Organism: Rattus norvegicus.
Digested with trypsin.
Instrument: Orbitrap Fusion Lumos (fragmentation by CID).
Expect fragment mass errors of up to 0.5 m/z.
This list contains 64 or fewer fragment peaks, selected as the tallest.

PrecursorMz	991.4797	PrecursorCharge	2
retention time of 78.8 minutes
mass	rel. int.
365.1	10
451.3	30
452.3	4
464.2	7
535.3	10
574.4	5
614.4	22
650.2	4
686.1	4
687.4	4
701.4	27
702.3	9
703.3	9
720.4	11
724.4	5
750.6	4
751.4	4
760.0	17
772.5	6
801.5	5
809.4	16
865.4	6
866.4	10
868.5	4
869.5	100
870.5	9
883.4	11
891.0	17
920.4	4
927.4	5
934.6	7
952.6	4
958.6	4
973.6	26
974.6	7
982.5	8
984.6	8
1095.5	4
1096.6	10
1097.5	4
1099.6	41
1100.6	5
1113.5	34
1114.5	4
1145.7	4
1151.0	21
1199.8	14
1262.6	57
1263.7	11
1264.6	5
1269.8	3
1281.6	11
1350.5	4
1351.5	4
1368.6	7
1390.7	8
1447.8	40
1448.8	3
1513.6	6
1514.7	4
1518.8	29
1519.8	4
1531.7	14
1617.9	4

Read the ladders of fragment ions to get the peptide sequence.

The neutral mass of the precursor (m/z 991.4797, 2+) is 1980.945 Da.

y ions, from the C-terminus, starting at water plus a proton (19.018):
y1 451.3: +432.3 = K(+304.21)
y2 614.4: +163.1 = Y
y3 701.4: +87.0 = S
y4 772.5: +71.1 = A
y5 869.5: +97.0 = P
y6 984.6: +115.1 = D
y7 1099.6: +115.0 = D
y8 1262.6: +163.0 = Y
y9 1390.7: +128.1 = Q
y10 1447.8: +57.1 = G
y11 1518.8: +71.0 = A
y12 1617.9: +99.1 = V
Remaining mass between the last y ion and MH+: 364.1 = a gap (residues unknown)

b series, read from the N-terminus, beginning at a proton (1.007):
b 365.1: +364.1 = a gap (residues unknown)
b 464.2: +99.1 = V
b 535.3: +71.1 = A
b 720.4: +185.1 = a gap, perhaps A + N, or G + Q
b 883.4: +163.0 = Y
b 1113.5: +230.1 = a gap, perhaps D + D, or E + T, or M + V
b 1281.6: +168.1 = a gap, perhaps A + P
b 1368.6: +87.0 = S
b 1531.7: +163.1 = Y
Taking water and the last b ion from MH+ leaves 432.2 = K(+304.21)

What the steps support is [364.1]VAGQYDDPASYK(tmtpro); they leave the rest open.

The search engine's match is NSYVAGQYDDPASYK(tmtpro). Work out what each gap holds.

NSY accounts for the 364.1 gap (calc. 364.138).
Its calculated mass is 1980.939 Da, and the precursor gives 1980.945.

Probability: 0.99
Peaks accounted for: 365.1 b3, 451.3 y1, 452.3 y1 isotope, 464.2 b4, 535.3 b5, 574.4 b6-H2O, 614.4 y2, 701.4 y3, 703.3 b7-NH3, 720.4 b7, 724.4 y10++, 760.0 y11++, 772.5 y4, 809.4 y12++, 865.4 b8-H2O, 866.4 b8-NH3, 869.5 y5, 870.5 y5 isotope, 883.4 b8, 891.0 y13++, 934.6 y14++, 982.5 prec-H2O++, 984.6 y6, 1095.5 b10-H2O, 1099.6 y7, 1100.6 y7 isotope, 1113.5 b10, 1114.5 b10 isotope, 1262.6 y8, 1263.7 y8 isotope, 1281.6 b12, 1350.5 b13-H2O, 1368.6 b13, 1390.7 y9, 1447.8 y10, 1448.8 y10 isotope, 1513.6 b14-H2O, 1518.8 y11, 1519.8 y11 isotope, 1531.7 b14, 1617.9 y12